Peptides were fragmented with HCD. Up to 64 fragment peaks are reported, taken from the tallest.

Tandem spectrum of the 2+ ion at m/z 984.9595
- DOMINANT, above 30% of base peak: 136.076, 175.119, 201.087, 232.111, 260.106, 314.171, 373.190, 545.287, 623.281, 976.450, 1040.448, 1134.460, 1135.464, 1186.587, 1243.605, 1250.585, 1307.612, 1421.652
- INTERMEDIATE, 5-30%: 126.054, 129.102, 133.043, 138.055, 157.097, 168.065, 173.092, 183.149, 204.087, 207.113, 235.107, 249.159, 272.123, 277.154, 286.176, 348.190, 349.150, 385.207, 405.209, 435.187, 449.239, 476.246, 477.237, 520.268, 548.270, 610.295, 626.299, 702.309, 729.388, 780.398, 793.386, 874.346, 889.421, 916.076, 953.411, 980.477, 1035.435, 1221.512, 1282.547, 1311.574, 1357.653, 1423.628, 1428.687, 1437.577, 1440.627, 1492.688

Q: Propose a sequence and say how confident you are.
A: AEIYANGPISC[Carbamidomethyl]GIM[Oxidation]ATER - 99%

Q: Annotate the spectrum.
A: 133.043 [immonium C(cam)], 136.076 [immonium Y], 173.092 [a2], 175.119 [y1], 201.087 [b2], 207.113 [YA-CO internal], 235.107 [YA internal], 249.159 [IY-CO internal], 277.154 [IY internal], 286.176 [a3], 314.171 [b3], 348.190 [IYA internal], 349.150 [YAN internal], 405.209 [y3], 449.239 [a4], 476.246 [y4], 477.237 [b4], 548.270 [b5], 623.281 [y5], 702.309 [b7-NH3], 729.388 [y7-CH4SO], 793.386 [y7], 889.421 [y8-CH4SO], 953.411 [y8], 976.450 [precursor-NH3^2+], 1040.448 [y9], 1186.587 [y11-CH4SO], 1243.605 [y12-CH4SO], 1250.585 [y11], 1307.612 [y12], 1357.653 [y13-CH4SO], 1421.652 [y13], 1428.687 [y14-CH4SO], 1492.688 [y14]

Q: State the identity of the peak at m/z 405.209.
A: You are looking at y3 at m/z 405.209, which corresponds to the last 3 residues (TER), charge 1+.